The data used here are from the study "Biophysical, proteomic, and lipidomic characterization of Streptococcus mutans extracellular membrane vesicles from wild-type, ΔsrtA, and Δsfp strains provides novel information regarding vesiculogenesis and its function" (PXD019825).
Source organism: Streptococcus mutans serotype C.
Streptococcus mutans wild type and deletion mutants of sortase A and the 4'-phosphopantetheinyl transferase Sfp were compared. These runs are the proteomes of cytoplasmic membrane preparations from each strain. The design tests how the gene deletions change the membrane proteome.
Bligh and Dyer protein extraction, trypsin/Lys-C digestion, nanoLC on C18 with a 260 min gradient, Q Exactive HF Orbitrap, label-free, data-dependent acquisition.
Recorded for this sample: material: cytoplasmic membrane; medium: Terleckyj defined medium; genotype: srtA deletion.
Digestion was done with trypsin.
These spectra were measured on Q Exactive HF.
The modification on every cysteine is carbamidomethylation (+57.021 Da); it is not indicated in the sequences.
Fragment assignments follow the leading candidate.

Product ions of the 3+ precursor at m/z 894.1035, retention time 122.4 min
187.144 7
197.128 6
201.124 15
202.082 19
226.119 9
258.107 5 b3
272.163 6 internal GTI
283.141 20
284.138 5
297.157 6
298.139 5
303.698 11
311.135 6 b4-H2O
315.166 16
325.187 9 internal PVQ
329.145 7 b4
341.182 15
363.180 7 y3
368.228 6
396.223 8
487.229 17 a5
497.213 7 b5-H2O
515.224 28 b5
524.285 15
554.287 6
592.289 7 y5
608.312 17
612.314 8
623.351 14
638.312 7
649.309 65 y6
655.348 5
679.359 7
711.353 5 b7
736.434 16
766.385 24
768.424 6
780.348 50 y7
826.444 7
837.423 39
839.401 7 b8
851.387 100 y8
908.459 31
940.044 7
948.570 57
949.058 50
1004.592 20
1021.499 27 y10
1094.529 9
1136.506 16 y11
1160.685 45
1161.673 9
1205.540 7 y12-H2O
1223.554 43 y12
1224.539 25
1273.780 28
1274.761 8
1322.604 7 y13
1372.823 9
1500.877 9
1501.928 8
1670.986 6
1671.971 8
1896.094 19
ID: EAGAWPVQFGTITVSDGIAMGTQGMR (near certain)
Mods: none; Formula: C116H182N32O37S2; Share of listed intensity explained: 39%